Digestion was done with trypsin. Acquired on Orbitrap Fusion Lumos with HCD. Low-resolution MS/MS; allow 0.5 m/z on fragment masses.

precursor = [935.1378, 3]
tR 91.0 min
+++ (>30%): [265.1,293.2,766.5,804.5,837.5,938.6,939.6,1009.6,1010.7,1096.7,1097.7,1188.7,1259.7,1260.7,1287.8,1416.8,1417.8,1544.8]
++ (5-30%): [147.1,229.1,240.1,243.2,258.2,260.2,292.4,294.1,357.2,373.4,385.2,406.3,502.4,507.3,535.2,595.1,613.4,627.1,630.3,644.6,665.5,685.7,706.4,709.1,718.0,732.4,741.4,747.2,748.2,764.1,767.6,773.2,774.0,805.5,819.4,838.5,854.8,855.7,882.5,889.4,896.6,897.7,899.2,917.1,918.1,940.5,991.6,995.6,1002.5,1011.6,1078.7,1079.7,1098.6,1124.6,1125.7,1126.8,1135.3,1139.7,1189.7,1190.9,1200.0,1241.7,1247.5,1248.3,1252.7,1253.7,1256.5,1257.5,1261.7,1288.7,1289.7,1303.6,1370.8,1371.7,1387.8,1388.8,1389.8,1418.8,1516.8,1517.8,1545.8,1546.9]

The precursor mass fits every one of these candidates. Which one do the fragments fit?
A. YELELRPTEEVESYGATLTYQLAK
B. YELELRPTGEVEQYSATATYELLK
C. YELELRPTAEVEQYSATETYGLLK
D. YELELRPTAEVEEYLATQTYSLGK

The answer is B.

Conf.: secure, 99%
Peak annotations: y1 or b2 2+ 147.1; y2-NH3 243.2; y2 260.2; a2 265.1; b2 293.2; y3 373.4; b3 406.3; y4 502.4; b4 535.2; b10 2+ 595.1; b11 2+ 644.6; y5 665.5; b12 2+ 709.1; b13-H2O 2+ 764.1; y6 766.5; y6 iso1 767.6; b13 2+ 773.2; b6 804.5; b6 iso1 805.5; y7 837.5; y7 iso1 838.5; b14 2+ 854.8; y8 938.6; y8 iso1 939.6; b8 1002.5; y9 1009.6; y9 iso1 1010.7; y19 2+ or y10-H2O 1078.7; y10 1096.7; y10 iso1 1097.7; y20 2+ 1135.3; b10 1188.7; b10 iso1 1189.7; y21 2+ 1200.0; y11-H2O 1241.7; y22 2+ 1256.5; y11 1259.7; y11 iso1 1260.7; b11 1287.8; b11 iso1 1288.7; y12-NH3 1370.8; y12-NH3 iso1 1371.7; y12 1387.8; b12 1416.8; b12 iso1 1417.8; y13 1516.8; y13 iso1 1517.8; b13 1544.8; b13 iso1 1545.8